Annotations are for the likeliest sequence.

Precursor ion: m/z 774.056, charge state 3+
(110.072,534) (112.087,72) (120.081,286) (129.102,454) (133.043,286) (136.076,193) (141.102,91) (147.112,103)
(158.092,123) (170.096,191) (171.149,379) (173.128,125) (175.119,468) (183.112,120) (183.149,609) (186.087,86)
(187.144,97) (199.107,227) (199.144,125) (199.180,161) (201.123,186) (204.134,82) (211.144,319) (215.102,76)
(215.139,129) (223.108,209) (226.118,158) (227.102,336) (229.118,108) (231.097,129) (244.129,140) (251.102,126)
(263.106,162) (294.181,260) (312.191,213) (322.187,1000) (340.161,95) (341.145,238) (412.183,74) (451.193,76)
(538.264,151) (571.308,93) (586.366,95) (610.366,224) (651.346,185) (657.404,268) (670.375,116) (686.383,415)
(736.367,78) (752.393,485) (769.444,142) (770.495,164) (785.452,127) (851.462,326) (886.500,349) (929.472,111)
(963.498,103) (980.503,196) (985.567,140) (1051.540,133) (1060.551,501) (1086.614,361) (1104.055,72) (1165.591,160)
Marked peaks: 112.087 (imm(R-NH3)) | 120.081 (imm(F)) | 133.043 (imm(C(cam))) | 158.092 (y1-NH3+) | 171.149 (a2+) | 175.119 (y1+) | 199.144 (b2+) | 322.187 (y2+) | 341.145 (PEN internal) | 412.183 (PENA internal) | 538.264 (y4+) | 651.346 (y5+) | 670.375 (b6+) | 752.393 (y6+) | 769.444 (b7+) | 851.462 (y7+) | 929.472 (b8+) | 980.503 (y8+) | 1051.540 (y9+) | 1165.591 (y10+)
Peptide: VVDKIDVC[+57.0215]PENAEVTLTDFR
Certainty: high, 99%
Alternatives: -
Calculated mass: 2319.1417 Da | Source protein: Cartilage oligomeric matrix protein (COMP, F6U3D3) | Precursor neutral mass: 2319.146 Da | Stretches of unproven order: D3-D6, P9-E10, T17-D18

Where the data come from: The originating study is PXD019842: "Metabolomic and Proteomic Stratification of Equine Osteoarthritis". The biological material was derived from Equus caballus. Recorded for this sample: material: synovial fluid; extract: ProteoMiner depleted. The peptides come from proteins digested with trypsin. Instrument for these spectra: Q Exactive.